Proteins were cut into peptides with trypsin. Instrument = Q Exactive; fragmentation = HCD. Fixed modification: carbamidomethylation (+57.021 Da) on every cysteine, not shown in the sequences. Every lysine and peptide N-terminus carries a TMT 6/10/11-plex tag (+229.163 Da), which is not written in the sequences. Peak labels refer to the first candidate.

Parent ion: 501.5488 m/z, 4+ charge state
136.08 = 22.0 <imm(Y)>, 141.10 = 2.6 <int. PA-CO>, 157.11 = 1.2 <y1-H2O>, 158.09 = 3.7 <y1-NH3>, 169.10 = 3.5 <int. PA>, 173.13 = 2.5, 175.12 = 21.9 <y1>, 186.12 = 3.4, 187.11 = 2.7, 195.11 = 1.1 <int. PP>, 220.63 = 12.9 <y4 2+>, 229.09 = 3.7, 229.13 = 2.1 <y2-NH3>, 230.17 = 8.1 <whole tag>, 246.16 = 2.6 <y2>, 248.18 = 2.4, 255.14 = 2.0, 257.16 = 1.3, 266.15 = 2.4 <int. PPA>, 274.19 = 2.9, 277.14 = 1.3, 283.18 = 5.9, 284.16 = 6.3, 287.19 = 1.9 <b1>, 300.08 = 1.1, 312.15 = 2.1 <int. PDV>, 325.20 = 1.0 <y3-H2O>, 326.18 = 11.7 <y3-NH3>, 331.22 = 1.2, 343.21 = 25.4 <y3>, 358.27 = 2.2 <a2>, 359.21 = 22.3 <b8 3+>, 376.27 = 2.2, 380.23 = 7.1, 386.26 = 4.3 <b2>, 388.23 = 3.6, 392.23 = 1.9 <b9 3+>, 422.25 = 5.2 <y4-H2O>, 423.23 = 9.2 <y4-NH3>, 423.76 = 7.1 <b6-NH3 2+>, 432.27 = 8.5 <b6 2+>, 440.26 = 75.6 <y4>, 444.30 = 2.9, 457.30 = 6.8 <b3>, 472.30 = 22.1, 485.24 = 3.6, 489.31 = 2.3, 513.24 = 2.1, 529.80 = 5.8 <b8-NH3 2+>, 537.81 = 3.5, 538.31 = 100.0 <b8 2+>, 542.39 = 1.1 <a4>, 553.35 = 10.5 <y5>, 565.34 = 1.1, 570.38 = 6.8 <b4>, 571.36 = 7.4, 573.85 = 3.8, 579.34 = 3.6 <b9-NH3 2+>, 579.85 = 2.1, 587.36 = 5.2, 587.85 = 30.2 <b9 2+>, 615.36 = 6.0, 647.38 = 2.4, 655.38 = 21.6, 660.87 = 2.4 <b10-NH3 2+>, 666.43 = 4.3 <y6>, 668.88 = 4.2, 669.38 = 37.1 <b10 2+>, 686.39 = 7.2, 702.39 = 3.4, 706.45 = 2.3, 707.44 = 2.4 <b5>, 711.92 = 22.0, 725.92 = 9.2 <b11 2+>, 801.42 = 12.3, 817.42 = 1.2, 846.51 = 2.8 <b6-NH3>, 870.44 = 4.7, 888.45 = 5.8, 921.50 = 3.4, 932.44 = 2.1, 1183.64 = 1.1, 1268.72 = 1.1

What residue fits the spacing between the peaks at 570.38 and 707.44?
Measured gap 137.06 versus residue mass 137.06: a match to histidine (H).

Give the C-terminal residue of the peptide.
Arginine [R].

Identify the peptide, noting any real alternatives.
GVALHRPDVYLLPPAR
Est. probability: 0.99

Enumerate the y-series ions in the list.
y1, y2, y3, y4, y5 and y6.

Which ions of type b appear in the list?
b1, b2, b3, b4, b5, b6, b8, b9, b10 and b11.